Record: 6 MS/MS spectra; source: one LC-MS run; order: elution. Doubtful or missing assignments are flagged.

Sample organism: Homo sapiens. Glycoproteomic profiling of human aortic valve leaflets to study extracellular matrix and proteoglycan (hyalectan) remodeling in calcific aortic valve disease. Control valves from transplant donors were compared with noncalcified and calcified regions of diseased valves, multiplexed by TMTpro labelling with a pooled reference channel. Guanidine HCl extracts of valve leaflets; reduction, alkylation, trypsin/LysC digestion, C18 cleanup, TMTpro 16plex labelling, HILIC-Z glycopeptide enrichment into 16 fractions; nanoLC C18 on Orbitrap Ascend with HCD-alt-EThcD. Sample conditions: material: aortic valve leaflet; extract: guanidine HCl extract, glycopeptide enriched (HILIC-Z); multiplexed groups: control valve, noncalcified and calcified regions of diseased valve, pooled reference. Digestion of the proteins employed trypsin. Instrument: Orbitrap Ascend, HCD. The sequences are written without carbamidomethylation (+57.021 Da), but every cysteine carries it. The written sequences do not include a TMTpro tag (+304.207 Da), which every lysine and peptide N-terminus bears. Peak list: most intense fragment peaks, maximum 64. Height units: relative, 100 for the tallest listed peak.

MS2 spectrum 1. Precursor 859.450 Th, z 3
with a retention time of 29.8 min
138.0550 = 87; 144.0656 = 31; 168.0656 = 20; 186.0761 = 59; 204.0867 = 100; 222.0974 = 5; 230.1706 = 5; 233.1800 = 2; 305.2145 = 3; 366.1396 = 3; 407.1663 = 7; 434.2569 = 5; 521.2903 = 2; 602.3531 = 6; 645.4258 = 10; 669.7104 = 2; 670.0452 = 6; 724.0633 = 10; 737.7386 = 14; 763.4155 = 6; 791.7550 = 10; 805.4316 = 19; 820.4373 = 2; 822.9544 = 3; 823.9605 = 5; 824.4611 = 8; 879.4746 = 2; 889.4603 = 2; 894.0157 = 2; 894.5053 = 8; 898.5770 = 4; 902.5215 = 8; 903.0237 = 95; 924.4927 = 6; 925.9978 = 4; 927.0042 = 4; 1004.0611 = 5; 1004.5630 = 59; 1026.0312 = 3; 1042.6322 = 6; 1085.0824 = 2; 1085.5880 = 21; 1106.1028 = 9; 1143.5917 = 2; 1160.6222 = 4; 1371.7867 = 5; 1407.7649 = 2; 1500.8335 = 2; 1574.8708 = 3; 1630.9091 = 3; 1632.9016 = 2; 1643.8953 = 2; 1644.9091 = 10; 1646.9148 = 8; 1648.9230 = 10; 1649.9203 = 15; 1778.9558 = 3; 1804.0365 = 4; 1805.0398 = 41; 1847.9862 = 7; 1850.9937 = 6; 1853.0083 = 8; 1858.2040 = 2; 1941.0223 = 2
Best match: ESLEGSPRPPK and O-linked sugar of composition HexNAc3Hex1 (+771.291 Da), position not fixed by the fragments
Est. probability: 90%
Competing matches: n/a
Peaks accounted for:
138.0550,HexNAc fragment oxonium
144.0656,HexNAc fragment oxonium
168.0656,HexNAc-2H2O oxonium
186.0761,HexNAc-H2O oxonium
204.0867,HexNAc oxonium
305.2145,cleaved tag
366.1396,HexHexNAc oxonium
434.2569,b1
521.2903,b2
602.3531,Y0+++
645.4258,y3
670.0452,Y1+++
763.4155,b4
820.4373,b5
889.4603,b6-H2O
898.5770,y5
903.0237,Y0++
1004.5630,Y1++
1042.6322,y7
1143.5917,b8-NH3
1160.6222,b8
1371.7867,y10
1805.0398,Y0

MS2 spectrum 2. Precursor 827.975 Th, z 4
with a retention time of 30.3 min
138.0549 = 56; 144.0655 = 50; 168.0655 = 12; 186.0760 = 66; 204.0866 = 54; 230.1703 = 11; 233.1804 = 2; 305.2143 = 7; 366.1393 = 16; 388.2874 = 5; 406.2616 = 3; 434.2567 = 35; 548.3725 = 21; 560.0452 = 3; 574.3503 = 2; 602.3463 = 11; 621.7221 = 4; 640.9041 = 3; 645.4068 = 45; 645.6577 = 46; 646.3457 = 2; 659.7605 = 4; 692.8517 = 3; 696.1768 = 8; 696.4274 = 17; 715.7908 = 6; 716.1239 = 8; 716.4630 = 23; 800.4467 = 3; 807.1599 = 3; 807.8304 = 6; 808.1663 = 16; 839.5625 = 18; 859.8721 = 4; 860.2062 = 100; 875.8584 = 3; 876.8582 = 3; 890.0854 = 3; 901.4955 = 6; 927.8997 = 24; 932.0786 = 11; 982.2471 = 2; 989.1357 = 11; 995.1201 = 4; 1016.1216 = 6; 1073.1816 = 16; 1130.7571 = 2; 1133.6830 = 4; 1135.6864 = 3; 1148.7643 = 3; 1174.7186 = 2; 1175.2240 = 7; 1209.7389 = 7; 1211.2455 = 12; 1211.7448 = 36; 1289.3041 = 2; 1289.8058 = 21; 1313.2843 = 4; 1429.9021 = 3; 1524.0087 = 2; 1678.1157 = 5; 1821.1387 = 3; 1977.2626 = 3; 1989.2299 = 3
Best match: EPAPTTPKKPAPK with O-linked sugar of composition HexNAc2Hex2 (+730.264 Da) (unlocalised)
Est. probability: 90%
Competing matches: n/a
Peaks accounted for:
138.0549,HexNAc fragment oxonium
144.0655,HexNAc fragment oxonium
168.0655,HexNAc-2H2O oxonium
186.0760,HexNAc-H2O oxonium
204.0866,HexNAc oxonium
305.2143,cleaved tag
366.1393,HexHexNAc oxonium
406.2616,a1
434.2567,b1
548.3725,y2
560.0452,y7+++
574.3503,a3
602.3463,b3
621.7221,b9+++
645.4068,Y0++++
645.6577,Y0++++ iso1
659.7605,y10+++
696.1768,Y1++++
696.4274,Y1++++ iso1
715.7908,y12+++
716.1239,y12+++ iso1
716.4630,y4
800.4467,b5
839.5625,y7++
860.2062,Y0+++
890.0854,y8++
901.4955,b6
927.8997,Y1+++
932.0786,b9++
989.1357,y10++
1016.1216,b11++
1073.1816,y12++
1130.7571,PKKPA internal
1148.7643,y5
1289.8058,Y0++
1678.1157,y7
1977.2626,y10

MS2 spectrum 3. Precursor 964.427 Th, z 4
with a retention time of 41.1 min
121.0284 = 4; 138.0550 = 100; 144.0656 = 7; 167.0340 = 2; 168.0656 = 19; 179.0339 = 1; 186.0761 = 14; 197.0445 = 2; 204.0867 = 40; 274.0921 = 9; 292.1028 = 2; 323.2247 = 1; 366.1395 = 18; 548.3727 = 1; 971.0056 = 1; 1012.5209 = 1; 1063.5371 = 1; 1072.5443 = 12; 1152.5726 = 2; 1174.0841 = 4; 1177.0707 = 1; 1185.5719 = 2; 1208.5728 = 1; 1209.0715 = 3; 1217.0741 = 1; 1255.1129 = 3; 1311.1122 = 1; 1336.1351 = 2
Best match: not identified

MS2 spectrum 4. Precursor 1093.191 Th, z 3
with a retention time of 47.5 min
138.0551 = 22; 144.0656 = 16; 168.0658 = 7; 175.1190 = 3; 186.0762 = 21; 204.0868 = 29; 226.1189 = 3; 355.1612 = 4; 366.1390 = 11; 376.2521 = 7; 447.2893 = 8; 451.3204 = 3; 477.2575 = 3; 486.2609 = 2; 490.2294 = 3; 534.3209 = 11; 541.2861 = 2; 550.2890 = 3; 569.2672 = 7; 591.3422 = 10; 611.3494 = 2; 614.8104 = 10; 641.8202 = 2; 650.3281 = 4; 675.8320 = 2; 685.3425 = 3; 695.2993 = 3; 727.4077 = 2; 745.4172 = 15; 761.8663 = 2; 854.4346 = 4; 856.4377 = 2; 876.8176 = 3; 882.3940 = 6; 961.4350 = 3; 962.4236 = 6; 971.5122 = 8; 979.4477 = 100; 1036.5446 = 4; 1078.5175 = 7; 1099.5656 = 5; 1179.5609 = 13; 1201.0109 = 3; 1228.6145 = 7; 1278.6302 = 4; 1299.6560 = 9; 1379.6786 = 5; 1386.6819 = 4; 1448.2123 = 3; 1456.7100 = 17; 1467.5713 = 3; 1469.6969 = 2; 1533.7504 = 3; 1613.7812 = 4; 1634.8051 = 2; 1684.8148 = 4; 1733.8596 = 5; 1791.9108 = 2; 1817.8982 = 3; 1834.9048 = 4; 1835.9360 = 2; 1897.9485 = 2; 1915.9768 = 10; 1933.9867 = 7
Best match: AASGPGPEQEASFTVTVPPSEGSSYR + O-linked sugar of composition HexNAc1Hex1 (+365.132 Da) (site open)
Est. probability: 90%
Competing matches: n/a
Peaks accounted for:
138.0551,HexNAc fragment oxonium
144.0656,HexNAc fragment oxonium
168.0658,HexNAc-2H2O oxonium
175.1190,y1
186.0762,HexNAc-H2O oxonium
204.0868,HexNAc oxonium
355.1612,PEQ internal
366.1390,HexHexNAc oxonium
376.2521,b1
447.2893,b2
490.2294,y9++
534.3209,b3
569.2672,y5
591.3422,b4
727.4077,b6-H2O
745.4172,b6
882.3940,y8
961.4350,y9-H2O
962.4236,y9-NH3
971.5122,b8
979.4477,y9
1078.5175,y10
1099.5656,b9
1179.5609,y11
1228.6145,b10
1278.6302,y12
1299.6560,b11
1379.6786,y13
1386.6819,b12
1456.7100,Y0++
1533.7504,b13
1613.7812,y15
1634.8051,b14
1684.8148,y16
1733.8596,b15
1817.8982,b16-NH3
1834.9048,b16
1915.9768,b17-H2O
1933.9867,b17

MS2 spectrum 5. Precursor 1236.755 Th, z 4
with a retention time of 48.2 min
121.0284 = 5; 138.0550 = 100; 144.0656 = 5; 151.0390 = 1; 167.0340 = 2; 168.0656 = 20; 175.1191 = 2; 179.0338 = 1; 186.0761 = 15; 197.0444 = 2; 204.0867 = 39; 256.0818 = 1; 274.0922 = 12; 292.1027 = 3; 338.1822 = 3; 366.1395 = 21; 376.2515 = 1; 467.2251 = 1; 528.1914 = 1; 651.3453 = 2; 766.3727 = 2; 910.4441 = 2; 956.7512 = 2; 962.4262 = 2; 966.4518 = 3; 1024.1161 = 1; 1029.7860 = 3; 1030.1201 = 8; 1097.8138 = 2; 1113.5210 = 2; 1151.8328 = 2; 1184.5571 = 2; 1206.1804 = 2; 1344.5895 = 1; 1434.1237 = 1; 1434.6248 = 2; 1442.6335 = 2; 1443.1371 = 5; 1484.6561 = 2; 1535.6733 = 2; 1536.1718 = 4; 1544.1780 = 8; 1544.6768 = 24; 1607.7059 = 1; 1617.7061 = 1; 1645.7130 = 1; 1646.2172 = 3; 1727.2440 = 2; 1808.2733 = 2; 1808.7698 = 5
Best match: ACTEAEFACHSYNECVALEYR, glycosylated (about 2060 Da of glycan, composition uncertain)
Est. probability: 90%
Competing matches: n/a
Peaks accounted for:
138.0550,HexNAc fragment oxonium
144.0656,HexNAc fragment oxonium
168.0656,HexNAc-2H2O oxonium
175.1191,y1
186.0761,HexNAc-H2O oxonium
204.0867,HexNAc oxonium
274.0922,NeuAc-H2O oxonium
292.1027,NeuAc oxonium
338.1822,y2
366.1395,HexHexNAc oxonium
376.2515,b1
467.2251,y3
528.1914,Hex2HexNAc oxonium
651.3453,y5
766.3727,b4
910.4441,y7
966.4518,b6
1029.7860,Y1+++
1030.1201,Y1+++ iso1
1113.5210,b7
1184.5571,b8
1344.5895,b9
1442.6335,Y0++
1443.1371,Y0++ iso1
1544.1780,Y1++
1544.6768,Y1++ iso1
1645.7130,Y2++
1646.2172,Y2++ iso1

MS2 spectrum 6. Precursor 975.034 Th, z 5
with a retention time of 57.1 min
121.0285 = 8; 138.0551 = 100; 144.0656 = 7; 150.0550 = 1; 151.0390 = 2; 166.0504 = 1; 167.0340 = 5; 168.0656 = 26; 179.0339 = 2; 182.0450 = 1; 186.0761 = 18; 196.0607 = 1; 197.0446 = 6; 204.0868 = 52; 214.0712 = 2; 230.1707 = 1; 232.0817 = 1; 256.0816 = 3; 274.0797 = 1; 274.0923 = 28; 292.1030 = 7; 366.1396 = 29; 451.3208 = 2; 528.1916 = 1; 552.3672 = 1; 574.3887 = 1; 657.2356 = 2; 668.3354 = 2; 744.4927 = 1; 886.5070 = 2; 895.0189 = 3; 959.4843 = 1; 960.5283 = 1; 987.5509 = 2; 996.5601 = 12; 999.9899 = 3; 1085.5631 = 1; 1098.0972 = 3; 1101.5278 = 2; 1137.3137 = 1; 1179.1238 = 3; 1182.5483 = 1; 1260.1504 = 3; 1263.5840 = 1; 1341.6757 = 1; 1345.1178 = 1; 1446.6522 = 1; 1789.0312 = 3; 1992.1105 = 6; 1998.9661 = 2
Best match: VGLVAYSNETK carrying about 3082 Da of N-glycan of unsettled composition
Est. probability: 90%
Competing matches: n/a
Peaks accounted for:
138.0551,HexNAc fragment oxonium
144.0656,HexNAc fragment oxonium
168.0656,HexNAc-2H2O oxonium
186.0761,HexNAc-H2O oxonium
204.0868,HexNAc oxonium
274.0923,NeuAc-H2O oxonium
292.1030,NeuAc oxonium
366.1396,HexHexNAc oxonium
451.3208,y1
528.1916,Hex2HexNAc oxonium
552.3672,y2
574.3887,b3
657.2356,HexHexNAcNeuAc oxonium
744.4927,b5
895.0189,Y0++
996.5601,Y1++
1098.0972,Y2++
1179.1238,Y3++
1260.1504,Y4++
1789.0312,Y0
1992.1105,Y1